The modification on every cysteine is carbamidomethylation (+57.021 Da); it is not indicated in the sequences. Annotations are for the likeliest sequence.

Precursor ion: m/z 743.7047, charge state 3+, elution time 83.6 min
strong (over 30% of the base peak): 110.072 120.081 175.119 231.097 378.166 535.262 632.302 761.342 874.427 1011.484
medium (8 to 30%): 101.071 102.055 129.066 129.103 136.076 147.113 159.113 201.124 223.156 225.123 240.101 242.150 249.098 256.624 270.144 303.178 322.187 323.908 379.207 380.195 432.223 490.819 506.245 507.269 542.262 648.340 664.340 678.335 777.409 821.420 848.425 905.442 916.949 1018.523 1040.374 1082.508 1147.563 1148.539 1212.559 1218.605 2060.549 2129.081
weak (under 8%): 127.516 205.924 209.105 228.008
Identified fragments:
175.119 → y(1)
303.178 → y(3)
432.223 → y(4)
632.302 → y(6)
761.342 → y(7)
874.427 → y(8)
1011.484 → y(9)
506.245 → y(9)^2
1082.508 → y(10)
270.144 → b(2)
535.262 → b(4)
648.340 → b(5)
905.442 → b(7)
1018.523 → b(8)
1147.563 → b(9)
1218.605 → b(10)
678.335 → b(11)^2
380.195 → b(3)-H2O
242.150 → a(2)
507.269 → a(4)
129.066 → int. GA
209.105 → int. AH
322.187 → int. AHL
379.207 → int. QHI
101.071 → Q immonium
102.055 → E immonium
110.072 → H immonium
Best hit: [+27.9949]-LQQHIQELEAHLEAEEGAR
Reliability: tentative
Other candidates: nothing close
Measured neutral mass: 2228.092 Da

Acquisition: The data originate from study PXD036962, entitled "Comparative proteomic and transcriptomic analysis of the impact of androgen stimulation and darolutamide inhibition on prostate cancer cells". The sample under study is from Homo sapiens. Androgen-sensitive VCaP prostate cancer cells were stimulated with the synthetic androgen R1881 and treated with the AR antagonist darolutamide, and profiled by label-free proteomics at two time points. The study compares protein responses with transcript responses to androgen stimulation and AR inhibition. VCaP cells lysed in 5% SDS, trypsin digestion (S-trap), high-pH reverse phase fractionation into 6 fractions, 2 h nanoLC-MS/MS on Q Exactive Plus, label-free quantification with MaxQuant. Conditions of this sample: strain: VCaP; material: prostate cancer cell line. The protein sample was treated with trypsin for digestion. The instrument in this experiment was Q Exactive Plus; ions were fragmented by HCD.